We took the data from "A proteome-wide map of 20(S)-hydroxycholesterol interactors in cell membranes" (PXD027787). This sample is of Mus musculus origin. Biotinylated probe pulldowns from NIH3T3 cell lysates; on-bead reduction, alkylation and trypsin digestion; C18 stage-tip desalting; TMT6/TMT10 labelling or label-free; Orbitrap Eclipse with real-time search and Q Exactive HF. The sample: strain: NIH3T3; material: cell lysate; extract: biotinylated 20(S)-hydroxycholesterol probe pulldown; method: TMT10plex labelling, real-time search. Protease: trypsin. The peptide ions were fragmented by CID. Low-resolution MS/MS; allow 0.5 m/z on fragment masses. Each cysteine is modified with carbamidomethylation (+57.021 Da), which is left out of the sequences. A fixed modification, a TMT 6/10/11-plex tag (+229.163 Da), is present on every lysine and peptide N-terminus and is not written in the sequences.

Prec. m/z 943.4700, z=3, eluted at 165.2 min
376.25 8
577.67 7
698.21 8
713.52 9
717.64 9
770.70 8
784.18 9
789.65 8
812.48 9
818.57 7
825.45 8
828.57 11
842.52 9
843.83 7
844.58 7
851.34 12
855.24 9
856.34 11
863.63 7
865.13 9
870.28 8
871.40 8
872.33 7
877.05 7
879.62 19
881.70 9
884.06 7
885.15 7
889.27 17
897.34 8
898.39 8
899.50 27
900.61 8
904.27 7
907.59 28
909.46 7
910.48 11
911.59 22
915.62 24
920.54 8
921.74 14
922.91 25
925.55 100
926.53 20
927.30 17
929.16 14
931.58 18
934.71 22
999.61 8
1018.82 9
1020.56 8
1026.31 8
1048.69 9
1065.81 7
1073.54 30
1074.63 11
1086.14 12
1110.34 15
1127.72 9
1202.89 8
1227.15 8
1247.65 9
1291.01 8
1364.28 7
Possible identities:
* NISANEFLEFGSYQGNM[Oxidation]FGTK (fairly confident, 90%)
PTMs: oxidation on M17
Formula: C121[13C]8H192N28[15N]2O39S
Calculated mass: 2827.3893 Da
Precursor mass error: -0.4 ppm
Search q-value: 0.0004
Observed mass: 2827.388 Da
Residues whose order the peaks leave open: N1-L8, G11-Y13, G15-N16, M17-T20
Fragment annotation: y1+ at 376.25; b10++ at 698.21; b11-H2O++ or y11++ at 717.64; y5+ at 828.57; b13-H2O++ at 842.52; b13++ at 851.34; y13++ at 856.34; b14++ at 915.62; y6-NH3+ at 925.55; y6-NH3+ isotope at 926.53; y7+ at 999.61; y8+ at 1127.72; b20++ at 1227.15; b9+ at 1247.65